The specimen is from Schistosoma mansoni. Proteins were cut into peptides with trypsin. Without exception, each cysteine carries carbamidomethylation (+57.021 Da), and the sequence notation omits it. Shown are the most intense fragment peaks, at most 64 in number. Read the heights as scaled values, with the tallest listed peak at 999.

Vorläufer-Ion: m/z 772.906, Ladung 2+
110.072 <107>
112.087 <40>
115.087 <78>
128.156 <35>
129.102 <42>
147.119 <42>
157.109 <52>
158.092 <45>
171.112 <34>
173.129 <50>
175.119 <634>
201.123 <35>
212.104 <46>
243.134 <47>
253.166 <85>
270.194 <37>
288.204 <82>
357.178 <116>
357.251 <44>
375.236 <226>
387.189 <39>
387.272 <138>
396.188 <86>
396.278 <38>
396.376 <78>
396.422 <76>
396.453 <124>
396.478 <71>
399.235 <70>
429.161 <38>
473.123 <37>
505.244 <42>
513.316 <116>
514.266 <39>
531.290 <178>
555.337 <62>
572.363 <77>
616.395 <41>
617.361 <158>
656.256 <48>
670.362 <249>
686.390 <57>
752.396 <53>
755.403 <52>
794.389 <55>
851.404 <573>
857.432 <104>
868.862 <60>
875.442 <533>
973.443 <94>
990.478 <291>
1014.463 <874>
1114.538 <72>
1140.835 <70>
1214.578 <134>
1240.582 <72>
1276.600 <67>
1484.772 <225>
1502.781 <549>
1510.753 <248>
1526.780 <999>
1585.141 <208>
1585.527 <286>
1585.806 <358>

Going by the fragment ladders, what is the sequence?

The precursor ion (m/z 772.906, charge 2+) has a neutral mass of 1543.797 Da.

y fragments, read from the C-terminus, starting with one water and one proton (19.018):
y1 175.119: +156.101 = R
y2 288.204: +113.085 = L/I
y3 375.236: +87.032 = S
y5 617.361: +242.125 = a gap consistent with E + L/I, or K + N
y7 875.442: +258.081 = a gap consistent with E + E
y8 990.478: +115.036 = D
From the last y ion to the intact peptide (MH+): 554.33 = a gap (residues unknown)

b series, reading in from the N-terminus, initial value a proton (1.007):
b2 270.194: +269.187 = a gap consistent with L/I + R
b3 399.235: +129.041 = E
b4 555.337: +156.102 = R
b5 670.362: +115.025 = D

Putting the steps together: <269.187>ERD<258.081><242.125>SLR. This is not a full sequence. Each L may be isoleucine.

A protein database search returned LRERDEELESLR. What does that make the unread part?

The gap of 269.187 is LR, calculated 269.185.
The gap of 258.081 is EE, calculated 258.085.
The gap of 242.125 is LE, calculated 242.127.
The whole peptide comes to 1543.795 Da, against 1543.797 measured.

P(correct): 99%
Peaks accounted for: y1 +R at 175.119; y2 +L at 288.204; y3 +S at 375.236; y5 +LE at 617.361; y7 +EE at 875.442; y8 +D at 990.478; b2 +LR at 270.194; b3 +E at 399.235; b4 +R at 555.337; b5 +D at 670.362; y1-H2O at 157.109; y1-NH3 at 158.092; y7-H2O at 857.432; y8-NH3 at 973.443; b2-NH3 at 253.166; b10-NH3 at 1240.582; imm. R-NH3 at 112.087